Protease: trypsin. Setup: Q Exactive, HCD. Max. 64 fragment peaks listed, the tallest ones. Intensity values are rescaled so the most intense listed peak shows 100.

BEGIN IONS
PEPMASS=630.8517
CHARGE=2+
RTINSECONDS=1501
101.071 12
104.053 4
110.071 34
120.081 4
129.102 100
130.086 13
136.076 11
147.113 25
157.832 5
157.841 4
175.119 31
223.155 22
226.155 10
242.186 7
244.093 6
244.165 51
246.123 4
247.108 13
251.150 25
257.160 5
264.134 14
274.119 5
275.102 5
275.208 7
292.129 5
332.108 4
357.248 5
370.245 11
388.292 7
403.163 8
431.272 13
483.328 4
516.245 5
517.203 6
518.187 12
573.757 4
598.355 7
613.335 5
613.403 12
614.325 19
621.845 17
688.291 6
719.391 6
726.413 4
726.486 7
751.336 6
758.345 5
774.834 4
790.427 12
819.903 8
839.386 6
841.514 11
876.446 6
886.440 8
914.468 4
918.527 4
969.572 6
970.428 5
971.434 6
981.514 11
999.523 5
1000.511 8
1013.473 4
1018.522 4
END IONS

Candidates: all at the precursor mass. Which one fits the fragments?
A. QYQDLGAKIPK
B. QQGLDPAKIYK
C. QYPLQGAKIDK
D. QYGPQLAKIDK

A.

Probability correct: 99%
Matched peaks:
a1: 101.071
y1-H2O: 129.102
y1-NH3: 130.086
imm(Y): 136.076
y1: 147.113
y2-H2O: 226.155
y2: 244.165
int GAK: 257.160
a2: 264.134
b2-H2O: 274.119
b2-NH3: 275.102
b2: 292.129
y3: 357.248
int LGAK: 370.245
b3-NH3: 403.163
b4-H2O: 517.203
b4-NH3: 518.187
y6: 613.403
parent-H2O(2+): 621.845
b6-NH3: 688.291
y7: 726.486
b7-H2O: 758.345
y8: 841.514
b8-H2O: 886.440
y9: 969.572
b9-H2O: 999.523
b9-NH3: 1000.511